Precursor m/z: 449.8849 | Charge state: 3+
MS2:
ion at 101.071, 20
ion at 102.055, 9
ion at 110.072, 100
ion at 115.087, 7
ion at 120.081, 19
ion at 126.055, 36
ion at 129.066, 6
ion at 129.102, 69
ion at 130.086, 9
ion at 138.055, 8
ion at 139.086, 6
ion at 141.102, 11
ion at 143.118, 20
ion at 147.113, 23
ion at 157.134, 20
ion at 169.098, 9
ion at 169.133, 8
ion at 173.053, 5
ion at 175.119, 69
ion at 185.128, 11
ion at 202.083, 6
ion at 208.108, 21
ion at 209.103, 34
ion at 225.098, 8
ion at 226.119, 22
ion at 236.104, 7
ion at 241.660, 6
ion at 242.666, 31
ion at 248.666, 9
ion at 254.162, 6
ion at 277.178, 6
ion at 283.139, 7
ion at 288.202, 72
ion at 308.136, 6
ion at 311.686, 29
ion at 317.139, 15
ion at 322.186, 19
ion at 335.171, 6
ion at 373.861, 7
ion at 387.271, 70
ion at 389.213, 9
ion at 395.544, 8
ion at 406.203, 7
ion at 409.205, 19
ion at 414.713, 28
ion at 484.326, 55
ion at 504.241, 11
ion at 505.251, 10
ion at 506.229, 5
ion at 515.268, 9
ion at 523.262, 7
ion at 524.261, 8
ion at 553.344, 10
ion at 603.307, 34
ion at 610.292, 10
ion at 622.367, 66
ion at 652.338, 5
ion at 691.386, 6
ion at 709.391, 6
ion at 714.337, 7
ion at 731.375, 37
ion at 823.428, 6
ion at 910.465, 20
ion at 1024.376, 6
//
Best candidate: LAHSNSSS(ph)PVIR, 0.90
Modified residues: phosphorylation on S8
Chemical formula: C53H91N18O21P
Calculated monoisotopic mass: 1346.6344 Da
Explained intensity: 43%
Bond coverage: 8 of 11
Observed mass: 1346.633 Da
Fragment ions:
mz,ion
110.072,imm. H
288.202,y2
387.271,y3
175.119,y1
484.326,y4
209.103,int(AH)
242.666,y4²⁺
157.134,a2
322.186,b3
185.128,b2
553.344,y5-H3PO4
505.251,b5-H2O
610.292,b6
225.098,int(HS)
523.262,b5
202.083,int(SN)
277.178,y5-H3PO4²⁺

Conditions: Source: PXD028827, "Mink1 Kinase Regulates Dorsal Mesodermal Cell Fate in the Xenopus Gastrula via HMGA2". Species sampled: Xenopus tropicalis. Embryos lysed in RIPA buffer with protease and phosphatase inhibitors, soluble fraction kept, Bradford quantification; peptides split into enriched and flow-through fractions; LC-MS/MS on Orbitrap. Experimental condition: material: whole embryo lysate, soluble fraction; genotype: wild type; treatment: uninjected control; time: stage 11.5. Instrument: LTQ Orbitrap Elite.